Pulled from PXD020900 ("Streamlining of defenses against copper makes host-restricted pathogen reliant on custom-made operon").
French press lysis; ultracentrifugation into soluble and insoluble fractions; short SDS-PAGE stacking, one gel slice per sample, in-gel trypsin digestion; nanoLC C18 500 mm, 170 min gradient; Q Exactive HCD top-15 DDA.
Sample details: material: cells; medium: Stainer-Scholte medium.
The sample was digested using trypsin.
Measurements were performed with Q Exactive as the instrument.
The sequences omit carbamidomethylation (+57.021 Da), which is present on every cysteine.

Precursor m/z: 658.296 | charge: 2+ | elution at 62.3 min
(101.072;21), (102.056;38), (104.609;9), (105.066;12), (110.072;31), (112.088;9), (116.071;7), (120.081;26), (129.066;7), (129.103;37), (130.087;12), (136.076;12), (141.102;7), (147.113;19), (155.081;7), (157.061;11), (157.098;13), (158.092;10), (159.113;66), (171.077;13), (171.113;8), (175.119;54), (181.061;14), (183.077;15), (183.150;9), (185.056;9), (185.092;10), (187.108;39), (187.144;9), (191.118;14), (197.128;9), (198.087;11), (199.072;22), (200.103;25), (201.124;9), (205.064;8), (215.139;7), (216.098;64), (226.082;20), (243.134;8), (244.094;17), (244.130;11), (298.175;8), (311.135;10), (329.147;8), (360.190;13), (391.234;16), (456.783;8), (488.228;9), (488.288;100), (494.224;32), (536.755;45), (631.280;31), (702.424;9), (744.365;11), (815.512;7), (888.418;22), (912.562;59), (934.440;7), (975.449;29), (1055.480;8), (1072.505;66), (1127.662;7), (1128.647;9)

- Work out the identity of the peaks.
  175.119 (y1 +R), 494.224 (y4 +GMM), 631.280 (y5 +H), 744.365 (y6 +L), 888.418 (y8 +GS), 975.449 (y9 +S), 488.228 (y9 2+), 1072.505 (y10 +P), 536.755 (y10 2+), 244.094 (b2 +NE), 158.092 (y1-NH3), 1055.480 (y10-NH3), 226.082 (b2-H2O), 216.098 (a2), 329.147 (int. PSGS), 102.056 (E immonium), 110.072 (H immonium), 112.088 (R-NH3 immonium)

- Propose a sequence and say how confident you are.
  NEPSGSLHGMMR
Match confidence: near certain, 99%

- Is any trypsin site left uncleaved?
  None were missed.

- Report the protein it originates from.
  Threonine--tRNA ligase (thrS, Q7WKF7), residues 368 to 379.

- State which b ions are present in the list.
  b2.